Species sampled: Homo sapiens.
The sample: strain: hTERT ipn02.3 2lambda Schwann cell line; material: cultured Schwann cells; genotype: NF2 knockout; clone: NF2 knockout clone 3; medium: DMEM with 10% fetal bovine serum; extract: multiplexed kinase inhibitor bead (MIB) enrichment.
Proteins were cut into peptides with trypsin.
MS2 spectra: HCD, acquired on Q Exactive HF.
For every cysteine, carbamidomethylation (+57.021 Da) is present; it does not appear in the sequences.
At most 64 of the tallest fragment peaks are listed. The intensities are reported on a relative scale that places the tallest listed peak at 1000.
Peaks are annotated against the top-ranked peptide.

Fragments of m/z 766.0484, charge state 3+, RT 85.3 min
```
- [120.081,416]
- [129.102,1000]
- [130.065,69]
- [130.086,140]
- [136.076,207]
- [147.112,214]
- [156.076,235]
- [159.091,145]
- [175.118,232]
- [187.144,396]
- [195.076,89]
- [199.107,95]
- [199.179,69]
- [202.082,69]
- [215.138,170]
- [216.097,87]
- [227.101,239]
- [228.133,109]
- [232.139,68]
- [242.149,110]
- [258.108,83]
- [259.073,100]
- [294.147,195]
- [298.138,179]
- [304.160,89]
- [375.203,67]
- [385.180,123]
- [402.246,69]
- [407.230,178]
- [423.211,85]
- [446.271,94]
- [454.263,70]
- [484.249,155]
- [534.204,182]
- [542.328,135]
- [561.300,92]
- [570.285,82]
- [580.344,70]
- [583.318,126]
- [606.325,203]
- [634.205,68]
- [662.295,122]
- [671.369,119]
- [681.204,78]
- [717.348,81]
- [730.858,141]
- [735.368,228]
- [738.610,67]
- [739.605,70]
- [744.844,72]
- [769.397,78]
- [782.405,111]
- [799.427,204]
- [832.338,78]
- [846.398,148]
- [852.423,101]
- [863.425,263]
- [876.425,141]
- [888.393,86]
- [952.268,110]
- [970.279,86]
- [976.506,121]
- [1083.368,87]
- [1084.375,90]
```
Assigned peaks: 120.081 F immonium | 129.102 y1-H2O+ | 130.086 y1-NH3+ | 147.112 y1+ | 187.144 a2+ | 215.138 b2+ | 294.147 y2+ | 298.138 internal PEA | 407.230 y3+ | 423.211 y7-H2O++ | 534.204 internal PGTM(+15.99)M | 542.328 y5-CH4SO+ | 580.344 b6-H2O+ | 606.325 y5+ | 671.369 y6-CH4SO+ | 735.368 y6+ | 799.427 y7-CH4SO+ | 846.398 y7-NH3+ | 863.425 y7+ | 876.425 b8+ | 976.506 y8+
Best match: TLKPGTM(+15.99)MPEAFLQEAQIM(+15.99)K, probability 45%; alternatively TLKPGTMM(+15.99)PEAFLQEAQIM(+15.99)K, probability 45%
Too few site-determining ions to place the modification firmly.
Protein match: Tyrosine-protein kinase Yes (YES1, P07947)
Protein positions: 306-325
Taxon: Homo sapiens
Neutral mass: 2295.123 Da